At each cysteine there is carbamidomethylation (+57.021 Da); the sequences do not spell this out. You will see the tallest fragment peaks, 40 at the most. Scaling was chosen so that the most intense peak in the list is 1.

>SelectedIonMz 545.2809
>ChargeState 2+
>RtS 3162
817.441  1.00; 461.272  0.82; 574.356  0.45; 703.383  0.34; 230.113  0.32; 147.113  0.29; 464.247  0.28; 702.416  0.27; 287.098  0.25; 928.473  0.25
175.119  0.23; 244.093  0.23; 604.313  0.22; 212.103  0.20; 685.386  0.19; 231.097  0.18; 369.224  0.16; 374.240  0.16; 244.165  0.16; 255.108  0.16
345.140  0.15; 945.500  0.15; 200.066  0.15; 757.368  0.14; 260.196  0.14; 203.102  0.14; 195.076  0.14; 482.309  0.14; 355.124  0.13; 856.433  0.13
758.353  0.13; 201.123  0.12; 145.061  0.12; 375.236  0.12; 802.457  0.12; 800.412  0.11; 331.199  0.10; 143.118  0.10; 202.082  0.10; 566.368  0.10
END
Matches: {"[Carbamyl]-TQDQISNIK": 0.99}
PTMs: carbamylation on the N-terminus
Molecular formula: C44H76N14O18
Precursor error: +1.0 ppm
Source protein: LIM and SH3 domain protein 1 (LASP1, Q14847)
Residues: 113-121
Observed mass: 1088.547 Da
Identified fragments: y7 817.441, y4 461.272, y5 574.356, y1 147.113, y8-H2O 2+ 464.247, y6 702.416, y8-NH3 928.473, int QD 244.093, y6-NH3 685.386, y3 374.240, b2-H2O 255.108, y8 945.500, y2 260.196, int IS 201.123, b1 145.061, y7-NH3 800.412, int SN 202.082

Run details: Organism: Homo sapiens. Recorded for this sample: strain: NB4; material: cells; medium: RPMI-1640; method: label-free nanoLC-MS/MS, Q Exactive, Top10 HCD. The proteins underwent trypsin digestion. Acquired with HCD fragmentation.